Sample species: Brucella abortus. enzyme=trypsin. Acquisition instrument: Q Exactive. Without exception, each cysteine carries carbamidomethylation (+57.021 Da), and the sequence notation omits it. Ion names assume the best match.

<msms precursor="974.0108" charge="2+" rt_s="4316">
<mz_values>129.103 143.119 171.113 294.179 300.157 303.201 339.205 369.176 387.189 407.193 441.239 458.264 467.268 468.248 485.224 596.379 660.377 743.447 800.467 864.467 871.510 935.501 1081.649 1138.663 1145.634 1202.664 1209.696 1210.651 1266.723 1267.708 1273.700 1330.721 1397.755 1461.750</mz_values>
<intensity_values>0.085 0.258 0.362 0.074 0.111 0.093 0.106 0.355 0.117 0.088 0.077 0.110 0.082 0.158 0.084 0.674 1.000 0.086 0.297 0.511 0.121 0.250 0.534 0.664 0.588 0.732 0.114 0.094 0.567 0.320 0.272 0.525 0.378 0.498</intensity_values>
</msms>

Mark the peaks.
y1-H2O = 129.103, a2 = 143.119, b2 = 171.113, b3 = 300.157, y3 = 303.201, internal-AGPL = 339.205, b4-H2O = 369.176, b4 = 387.189, b5-H2O = 468.248, y6-CH4SO = 596.379, y6 = 660.377, y7-CH4SO = 743.447, y8-CH4SO = 800.467, y8 = 864.467, y9-CH4SO = 871.510, y9 = 935.501, y11-CH4SO = 1081.649, y12-CH4SO = 1138.663, y11 = 1145.634, y12 = 1202.664, y13-CH4SO = 1209.696, y14-CH4SO = 1266.723, y13 = 1273.700, y14 = 1330.721, y15-CH4SO = 1397.755, y15 = 1461.750

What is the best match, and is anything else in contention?
GIESVMGAGPLAGFPM[+15.9949]LGVK (prob. 0.99)

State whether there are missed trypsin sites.
No, none.

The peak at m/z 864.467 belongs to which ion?
It is y8 at m/z 864.467: the last 8 residues (GFPMLGVK), charge 1+.

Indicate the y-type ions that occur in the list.
y3, y6, y8, y9, y11, y12, y13, y14 and y15.